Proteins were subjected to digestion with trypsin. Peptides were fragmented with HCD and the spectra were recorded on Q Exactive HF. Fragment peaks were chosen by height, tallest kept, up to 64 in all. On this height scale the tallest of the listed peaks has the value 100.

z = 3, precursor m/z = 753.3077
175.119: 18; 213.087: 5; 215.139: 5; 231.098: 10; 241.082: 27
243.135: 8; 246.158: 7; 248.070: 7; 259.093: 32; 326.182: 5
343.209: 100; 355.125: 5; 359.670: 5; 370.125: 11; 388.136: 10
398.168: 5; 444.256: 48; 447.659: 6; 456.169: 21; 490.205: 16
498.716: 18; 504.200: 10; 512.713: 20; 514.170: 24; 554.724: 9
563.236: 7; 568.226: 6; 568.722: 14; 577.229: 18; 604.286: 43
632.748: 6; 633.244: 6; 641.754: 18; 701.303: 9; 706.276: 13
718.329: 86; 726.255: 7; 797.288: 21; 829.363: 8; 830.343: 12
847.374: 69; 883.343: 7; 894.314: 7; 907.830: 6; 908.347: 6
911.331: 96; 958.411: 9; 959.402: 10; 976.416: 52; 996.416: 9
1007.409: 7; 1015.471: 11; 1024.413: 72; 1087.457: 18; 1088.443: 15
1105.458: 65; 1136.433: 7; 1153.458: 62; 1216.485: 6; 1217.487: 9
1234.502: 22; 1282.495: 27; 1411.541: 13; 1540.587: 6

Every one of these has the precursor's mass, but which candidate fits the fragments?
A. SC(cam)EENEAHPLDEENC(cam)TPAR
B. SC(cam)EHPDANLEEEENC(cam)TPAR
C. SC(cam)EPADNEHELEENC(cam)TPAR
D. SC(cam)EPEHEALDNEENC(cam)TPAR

It's B: SC(cam)EHPDANLEEEENC(cam)TPAR. Totals of matched b and y ions: 16 for A, 27 for B, 16 for C and 16 for D.

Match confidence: 99%
Ions assigned: 343.209: y3, 911.331: b8, 718.329: y6, 1024.413: b9, 847.374: y7, 1105.458: y9, 1153.458: b10, 976.416: y8, 444.256: y4, 604.286: y5, 259.093: internal-EE, 241.082: internal-EE-H2O, 1282.495: b11, 514.170: b4, 1234.502: y10, 797.288: b7, 456.169: b8²⁺, 512.713: b9²⁺, 175.119: y1, 1087.457: y9-H2O, 641.754: b11²⁺, 577.229: b10²⁺, 568.722: b10-NH3²⁺, 706.276: b12²⁺, 1411.541: b12, 830.343: y7-NH3, 370.125: internal-EEE-H2O, 231.098: internal-EE-CO, 504.200: b9-NH3²⁺, 388.136: internal-EEE, 958.411: y8-H2O, 701.303: y6-NH3, 996.416: a9, 1217.487: y10-H2O M+1, 243.135: internal-LE, 829.363: y7-H2O, 726.255: b6, 248.070: b2, 246.158: y2, 1136.433: b10-NH3, 633.244: b11-NH3²⁺, 907.830: b15²⁺, 447.659: b8-NH3²⁺, 1540.587: b13, 632.748: b11-H2O²⁺, 1216.485: y10-H2O, 568.226: b10-H2O²⁺, 213.087: internal-PD, 326.182: y3-NH3, 359.670: y6²⁺, 398.168: internal-PDAN, 215.139: internal-LE-CO